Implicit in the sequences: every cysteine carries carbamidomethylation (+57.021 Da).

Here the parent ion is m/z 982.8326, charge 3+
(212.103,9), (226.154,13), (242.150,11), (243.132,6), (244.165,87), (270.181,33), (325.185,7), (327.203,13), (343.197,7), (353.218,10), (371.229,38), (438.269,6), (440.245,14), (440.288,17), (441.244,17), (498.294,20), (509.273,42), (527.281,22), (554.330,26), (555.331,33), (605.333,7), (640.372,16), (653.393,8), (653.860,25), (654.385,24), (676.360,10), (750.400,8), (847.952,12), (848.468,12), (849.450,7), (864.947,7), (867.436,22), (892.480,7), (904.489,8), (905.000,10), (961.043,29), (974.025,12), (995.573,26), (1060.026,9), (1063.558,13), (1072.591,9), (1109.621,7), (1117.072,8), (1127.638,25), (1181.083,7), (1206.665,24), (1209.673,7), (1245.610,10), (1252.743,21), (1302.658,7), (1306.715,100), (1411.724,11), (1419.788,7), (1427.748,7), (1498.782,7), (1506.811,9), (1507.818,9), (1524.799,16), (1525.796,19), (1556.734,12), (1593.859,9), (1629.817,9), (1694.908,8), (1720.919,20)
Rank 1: GLATLEELENFVMANGEPQLLSGKQEK as its M+1 isotope [90%]
Calculated mass: 2944.4852 Da | Cleavages seen: 11 of 26 | Taxon: Nematostella vectensis | Residues whose order the peaks leave open: G1-A3, E7-L8, E9-F11, N15-E17, P18-L21, S22-K27
What each peak is: 242.150 = b3, 325.185 = b4-H2O, 343.197 = b4, 438.269 = b5-H2O, 676.360 = y6, 864.947 = y16^2+, 1060.026 = y19^2+, 1109.621 = y10-H2O, 1127.638 = y10, 1181.083 = y21^2+, 1245.610 = y22^2+, 1427.748 = y13, 1498.782 = y14, 1629.817 = y15

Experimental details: This sample is of Nematostella vectensis origin. Proteins were proteolysed with trypsin. Mass spectrometer: Q Exactive. Fragmentation method: HCD.